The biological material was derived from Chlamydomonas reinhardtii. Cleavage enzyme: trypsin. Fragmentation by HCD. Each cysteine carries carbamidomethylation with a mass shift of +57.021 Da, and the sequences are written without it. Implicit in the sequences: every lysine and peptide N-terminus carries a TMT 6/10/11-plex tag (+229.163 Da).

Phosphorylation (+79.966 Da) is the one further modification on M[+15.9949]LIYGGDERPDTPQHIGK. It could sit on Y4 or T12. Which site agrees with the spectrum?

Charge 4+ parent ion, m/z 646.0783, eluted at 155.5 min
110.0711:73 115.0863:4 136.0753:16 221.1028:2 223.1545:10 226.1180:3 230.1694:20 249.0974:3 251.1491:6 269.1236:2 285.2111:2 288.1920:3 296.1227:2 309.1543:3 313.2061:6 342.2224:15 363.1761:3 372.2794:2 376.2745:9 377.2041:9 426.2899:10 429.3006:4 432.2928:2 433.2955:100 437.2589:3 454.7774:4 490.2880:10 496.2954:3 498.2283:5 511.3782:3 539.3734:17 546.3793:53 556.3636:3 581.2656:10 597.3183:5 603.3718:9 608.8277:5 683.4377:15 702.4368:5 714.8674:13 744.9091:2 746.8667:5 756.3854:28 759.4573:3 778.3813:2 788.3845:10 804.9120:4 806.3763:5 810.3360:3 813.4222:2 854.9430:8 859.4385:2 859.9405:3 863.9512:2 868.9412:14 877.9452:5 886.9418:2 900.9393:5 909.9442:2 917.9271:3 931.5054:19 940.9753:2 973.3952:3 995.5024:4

The modification resides on T12; written in full, M[+15.9949]LIYGGDERPDT[+79.9663]PQHIGK. ion(s): b11^2 at 746.8667 and b7 at 995.5024 | fits: T12 | does not fit: Y4.

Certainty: 0.99
Ion assignments: 110.0711: immonium H, 136.0753: immonium Y, 223.1545: int. HI-CO, 226.1180: int. PQ, 230.1694: whole tag, 251.1491: int. HI, 342.2224: y4^2, 363.1761: int. PQH, 376.2745: y1, 377.2041: b1, 426.2899: b2-CH4SO, 433.2955: y2, 454.7774: y6^2, 490.2880: b2, 496.2954: y7-H3PO4^2, 498.2283: int. DERP, 539.3734: b3-CH4SO, 546.3793: y3, 603.3718: b3, 683.4377: y4, 702.4368: b4-CH4SO, 744.9091: y11-H3PO4^2, 746.8667: b11^2, 759.4573: b5-CH4SO, 788.3845: b12-H3PO4^2, 859.4385: y14-H3PO4^2, 859.9405: y14-H3PO4^2 M+1, 900.9393: b14-H3PO4^2, 931.5054: b7-CH4SO, 940.9753: y15-H3PO4^2, 995.5024: b7